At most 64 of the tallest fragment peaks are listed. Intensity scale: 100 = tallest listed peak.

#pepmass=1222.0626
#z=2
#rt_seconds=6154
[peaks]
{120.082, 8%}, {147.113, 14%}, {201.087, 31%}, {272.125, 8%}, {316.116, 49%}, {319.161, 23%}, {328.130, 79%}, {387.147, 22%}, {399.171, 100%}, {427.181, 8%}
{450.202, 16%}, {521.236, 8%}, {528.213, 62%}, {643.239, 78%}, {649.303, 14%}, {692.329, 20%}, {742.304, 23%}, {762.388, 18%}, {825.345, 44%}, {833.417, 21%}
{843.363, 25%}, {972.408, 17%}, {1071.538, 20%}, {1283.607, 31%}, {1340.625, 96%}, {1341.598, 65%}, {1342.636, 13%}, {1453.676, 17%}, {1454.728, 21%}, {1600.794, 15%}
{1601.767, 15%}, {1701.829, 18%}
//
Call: C(+39.99)LAAEDVTFIGPDTHAIQAMGDK
Conf.: medium, 70%
Observed mass: 2442.111 Da
Fragment matches: 399.171 -> b4, 1340.625 -> y13, 328.130 -> b3, 643.239 -> b6, 528.213 -> b5, 316.116 -> internal-AED, 825.345 -> b8-H2O, 1283.607 -> y12, 201.087 -> internal-AE, 843.363 -> b8, 742.304 -> b7, 319.161 -> y3, 833.417 -> y8, 1071.538 -> y10, 762.388 -> y7, 1701.829 -> y16, 972.408 -> b9-H2O, 450.202 -> y4, 1600.794 -> y15, 147.113 -> y1, 649.303 -> y6, 120.082 -> immonium F, 272.125 -> internal-AAE, 521.236 -> y5

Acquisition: Organism: Rattus norvegicus. Experimental condition: material: neonatal cardiomyocyte and sympathetic neuron co-culture cells; treatment: co-culture with sympathetic stellate neurons. The digesting enzyme was trypsin. The instrument was Q Exactive.